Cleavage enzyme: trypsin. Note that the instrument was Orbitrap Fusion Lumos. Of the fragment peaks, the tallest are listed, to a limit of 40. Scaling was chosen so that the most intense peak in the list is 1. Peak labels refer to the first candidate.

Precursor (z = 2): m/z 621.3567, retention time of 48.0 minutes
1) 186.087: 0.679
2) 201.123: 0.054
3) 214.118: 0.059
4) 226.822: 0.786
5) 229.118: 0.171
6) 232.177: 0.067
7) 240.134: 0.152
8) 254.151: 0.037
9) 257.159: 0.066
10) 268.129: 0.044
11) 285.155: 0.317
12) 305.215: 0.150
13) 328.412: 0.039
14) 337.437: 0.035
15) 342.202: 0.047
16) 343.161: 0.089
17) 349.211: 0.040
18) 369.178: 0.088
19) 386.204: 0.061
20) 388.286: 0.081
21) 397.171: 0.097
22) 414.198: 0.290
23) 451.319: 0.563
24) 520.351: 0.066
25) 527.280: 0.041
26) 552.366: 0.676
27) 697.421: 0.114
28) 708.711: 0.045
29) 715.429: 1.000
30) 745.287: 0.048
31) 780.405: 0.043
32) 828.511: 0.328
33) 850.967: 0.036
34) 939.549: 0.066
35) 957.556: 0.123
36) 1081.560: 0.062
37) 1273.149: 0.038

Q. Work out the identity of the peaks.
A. 451.319: y1 | 552.366: y2 | 715.429: y3 | 828.511: y4 | 957.556: y5 | 186.087: b2 | 285.155: b3 | 414.198: b4 | 527.280: b5 | 697.421: y3-18 | 939.549: y5-18 | 268.129: b3-17 | 397.171: b4-17 | 257.159: a3 | 386.204: a4 | 201.123: internal VE-28 | 214.118: internal NV | 229.118: internal VE | 342.202: internal VEI | 343.161: internal NVE | 305.215: whole tag

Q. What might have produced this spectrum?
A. ANVEIYTK(+304.21) [99%]

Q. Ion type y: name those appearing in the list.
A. y1, y2, y3, y4 and y5.

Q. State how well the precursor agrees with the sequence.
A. Calculation gives m/z 621.3567, hence an error of 0.0 ppm.

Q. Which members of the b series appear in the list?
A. b2, b3, b4 and b5.